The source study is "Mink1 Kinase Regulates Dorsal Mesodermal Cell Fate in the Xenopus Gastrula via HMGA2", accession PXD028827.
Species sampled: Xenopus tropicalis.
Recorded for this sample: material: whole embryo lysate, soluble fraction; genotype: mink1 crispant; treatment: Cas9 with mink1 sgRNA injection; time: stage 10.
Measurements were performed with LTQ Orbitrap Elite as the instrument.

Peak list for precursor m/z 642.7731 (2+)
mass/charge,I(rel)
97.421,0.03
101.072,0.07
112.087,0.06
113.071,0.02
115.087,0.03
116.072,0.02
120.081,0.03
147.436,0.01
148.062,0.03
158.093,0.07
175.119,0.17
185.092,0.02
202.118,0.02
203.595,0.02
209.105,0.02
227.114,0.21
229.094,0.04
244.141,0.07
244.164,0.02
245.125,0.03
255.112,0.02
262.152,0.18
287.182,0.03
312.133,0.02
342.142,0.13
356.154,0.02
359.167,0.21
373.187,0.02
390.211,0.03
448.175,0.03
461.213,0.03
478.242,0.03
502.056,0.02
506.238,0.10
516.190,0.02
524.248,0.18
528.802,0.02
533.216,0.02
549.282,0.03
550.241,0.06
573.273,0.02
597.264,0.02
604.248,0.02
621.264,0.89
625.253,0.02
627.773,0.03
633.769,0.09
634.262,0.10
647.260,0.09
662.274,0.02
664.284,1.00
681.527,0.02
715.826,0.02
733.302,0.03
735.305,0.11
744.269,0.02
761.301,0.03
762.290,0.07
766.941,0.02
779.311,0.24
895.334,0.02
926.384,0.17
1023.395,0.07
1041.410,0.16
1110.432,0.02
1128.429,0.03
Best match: RSN(deam)T(ph)EPQICR
Reliability: 0.95
Elemental formula: C47H82N17O21PS
Calculated mass: 1283.5330 Da
Error: -1.0 ppm
Share of listed intensity explained: 29%
Backbone bonds with an ion: 4 of 9
Measured neutral mass: 1283.532 Da
Matched peaks:
175.119: y1
373.187: y6^2
926.384: y7
1041.410: y8
244.141: b2
359.167: b3
1110.432: b9
158.093: y1-NH3
1023.395: y8-H2O
227.114: b2-NH3
342.142: b3-NH3
633.769: parent-H2O^2
634.262: parent-NH3^2
101.072: Q immonium
112.087: R-NH3 immonium